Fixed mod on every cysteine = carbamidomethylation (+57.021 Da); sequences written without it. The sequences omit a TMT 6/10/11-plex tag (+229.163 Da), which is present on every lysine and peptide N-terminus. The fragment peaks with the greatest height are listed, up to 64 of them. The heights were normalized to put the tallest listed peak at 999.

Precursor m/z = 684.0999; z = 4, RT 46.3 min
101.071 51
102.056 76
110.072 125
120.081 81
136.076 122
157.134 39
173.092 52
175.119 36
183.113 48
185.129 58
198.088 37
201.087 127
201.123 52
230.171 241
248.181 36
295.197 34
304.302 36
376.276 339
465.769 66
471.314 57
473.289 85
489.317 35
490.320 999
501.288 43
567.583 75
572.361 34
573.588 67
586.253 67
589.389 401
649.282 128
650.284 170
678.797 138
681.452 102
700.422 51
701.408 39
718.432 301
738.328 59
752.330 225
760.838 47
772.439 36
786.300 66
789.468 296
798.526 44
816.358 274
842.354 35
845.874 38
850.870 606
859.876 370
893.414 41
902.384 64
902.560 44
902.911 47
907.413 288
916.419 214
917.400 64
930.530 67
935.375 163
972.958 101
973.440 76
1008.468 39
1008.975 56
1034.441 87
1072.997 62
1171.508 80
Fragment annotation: 376.28: y1, 490.32: y2, 589.39: y3, 295.20: y3^2, 718.43: y4, 789.47: y5, 902.56: y6, 649.28: b4, 935.38: b8, 1034.44: b9, 1171.51: b10, 586.25: b10^2, 650.28: b11^2, 678.80: b12^2, 752.33: b13^2, 816.36: b14^2, 859.88: b15^2, 916.42: b16^2, 972.96: b17^2, 1008.47: b18^2, 1073.00: b19^2, 473.29: y2-NH3, 572.36: y3-NH3, 700.42: y4-H2O, 701.41: y4-NH3, 772.44: y5-NH3, 850.87: b15-H2O^2, 907.41: b16-H2O^2, 157.13: LA-CO internal, 173.09: AE-CO internal, 183.11: SL-H2O internal, 185.13: LA internal, 201.09: AE internal, 201.12: SL internal, 101.07: Imm-Q, 102.06: Imm-E, 110.07: Imm-H, 120.08: Imm-F, 230.17: intact tag, 1008.98: b18^2 iso1
Best hit: CSGN[+0.9840]GGGDVHQGFQSLLAEVNK (0.95)
Formula: C110[13C]8H187N31[15N]2O39S; Calculated mass: 2732.3594 Da; Error: +4.1 ppm; Intensity explained: 83%; Protein match: Serpin B6 (Serpinb6a, A0ABK0LM84); Residues: 126-147; Organism: Rattus norvegicus; Neutral mass: 2732.370 Da

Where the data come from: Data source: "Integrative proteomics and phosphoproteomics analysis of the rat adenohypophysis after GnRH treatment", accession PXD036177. The sample originates from Rattus norvegicus. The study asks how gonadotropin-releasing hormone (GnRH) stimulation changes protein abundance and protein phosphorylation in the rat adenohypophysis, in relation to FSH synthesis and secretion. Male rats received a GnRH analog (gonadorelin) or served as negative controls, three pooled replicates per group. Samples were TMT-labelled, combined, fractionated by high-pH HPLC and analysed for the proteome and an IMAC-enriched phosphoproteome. Recorded for this sample: material: adenohypophysis; multiplexed conditions: negative control and GnRH (gonadorelin) treated. The protease here was trypsin. Instrument: Q Exactive HF; fragmentation: HCD.